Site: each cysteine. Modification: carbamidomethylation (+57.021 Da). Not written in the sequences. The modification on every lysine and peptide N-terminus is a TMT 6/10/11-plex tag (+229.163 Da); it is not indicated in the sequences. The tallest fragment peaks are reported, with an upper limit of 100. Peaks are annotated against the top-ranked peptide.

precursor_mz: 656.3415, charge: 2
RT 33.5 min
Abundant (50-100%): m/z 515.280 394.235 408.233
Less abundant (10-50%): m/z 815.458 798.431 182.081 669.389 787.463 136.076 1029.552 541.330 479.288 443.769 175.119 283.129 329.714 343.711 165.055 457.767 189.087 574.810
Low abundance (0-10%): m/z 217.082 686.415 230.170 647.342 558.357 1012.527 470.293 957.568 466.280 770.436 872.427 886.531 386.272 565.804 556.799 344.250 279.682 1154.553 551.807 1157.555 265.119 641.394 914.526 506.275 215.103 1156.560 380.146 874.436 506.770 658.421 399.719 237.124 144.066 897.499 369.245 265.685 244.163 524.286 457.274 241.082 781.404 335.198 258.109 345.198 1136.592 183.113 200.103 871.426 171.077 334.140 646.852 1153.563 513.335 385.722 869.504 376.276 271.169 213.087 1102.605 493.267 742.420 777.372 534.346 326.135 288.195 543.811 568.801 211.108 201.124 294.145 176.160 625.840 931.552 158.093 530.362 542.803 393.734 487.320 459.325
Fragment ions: 136.08 imm Y, 182.08 y1, 189.09 int(DT-CO), 200.10 int(AQ), 215.10 int(VD), 217.08 int(DT), 230.17 whole tag, 258.11 int(QE), 265.12 y2-H2O, 283.13 y2, 335.20 b4-NH3 2+, 343.71 b4 2+, 380.15 y3-H2O, 386.27 b1, 399.72 b5-NH3 2+, 408.23 b5 2+, 457.77 b6 2+, 459.33 a2, 470.29 b2-NH3, 487.32 b2, 506.28 b7-H2O 2+, 506.77 b7-NH3 2+, 515.28 b7 2+, 530.36 a3, 541.33 b3-NH3, 556.80 b8-H2O 2+, 558.36 b3, 565.80 b8 2+, 647.34 p-H2O 2+, 658.42 a4, 669.39 b4-NH3, 686.42 b4, 787.46 a5, 798.43 b5-NH3, 815.46 b5, 886.53 a6, 897.50 b6-NH3, 914.53 b6, 1012.53 b7-NH3, 1029.55 b7
Putative peptide: RTAQEVDTY, 99%
Molecular formula: C53[13C]4H91N14[15N]O20
Calculated mass: 1310.6669 Da
Mass error: +1.2 ppm
Explained intensity: 63%
Backbone bonds with an ion: 8 of 8
Peptide ends: one end was not made by the enzyme
Order not fixed by the main ion series: none

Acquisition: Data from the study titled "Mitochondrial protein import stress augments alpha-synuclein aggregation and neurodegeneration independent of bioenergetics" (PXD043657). The sample analysed here came from Mus musculus. Sample details: material: spinal cord, Triton X-100 insoluble fraction; extract: 0.5% Triton X-100 insoluble fraction. The digestion used trypsin. Instrument = Orbitrap Fusion Lumos.